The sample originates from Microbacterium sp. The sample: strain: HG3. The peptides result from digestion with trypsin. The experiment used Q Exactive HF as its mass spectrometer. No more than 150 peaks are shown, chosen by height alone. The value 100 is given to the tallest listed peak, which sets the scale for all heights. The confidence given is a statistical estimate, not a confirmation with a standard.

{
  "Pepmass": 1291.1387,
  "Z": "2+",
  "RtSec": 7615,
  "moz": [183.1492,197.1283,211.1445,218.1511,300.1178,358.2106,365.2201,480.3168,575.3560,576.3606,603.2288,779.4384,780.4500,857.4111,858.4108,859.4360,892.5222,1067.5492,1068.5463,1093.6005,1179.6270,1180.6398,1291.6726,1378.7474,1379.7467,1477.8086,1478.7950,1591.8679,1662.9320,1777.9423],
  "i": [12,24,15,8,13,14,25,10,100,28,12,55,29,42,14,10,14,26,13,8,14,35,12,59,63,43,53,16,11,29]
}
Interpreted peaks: int(PL-CO) at 183.1492, int(PL) at 211.1445, y2 at 218.1511, b3-H2O at 300.1178, int(FPL) at 358.2106, y3 at 365.2201, y5 at 575.3560, y5 M+1 at 576.3606, y7 at 779.4384, y8 at 892.5222, y11 at 1179.6270, y13 at 1378.7474, y13 M+1 at 1379.7467, y14 at 1477.8086
Candidate: STEASDDVDALVAQSAEIGFPLFAK
Estimated probability: 90%
Elemental formula: C114H177N27O41
Intensity explained: 57%
Bonds covered: 8 of 24
Measured neutral mass: 2580.263 Da
Order taken from the database: S1-L11, A13-Q14, S15-E17, G19-F20, P21-L22, A24-K25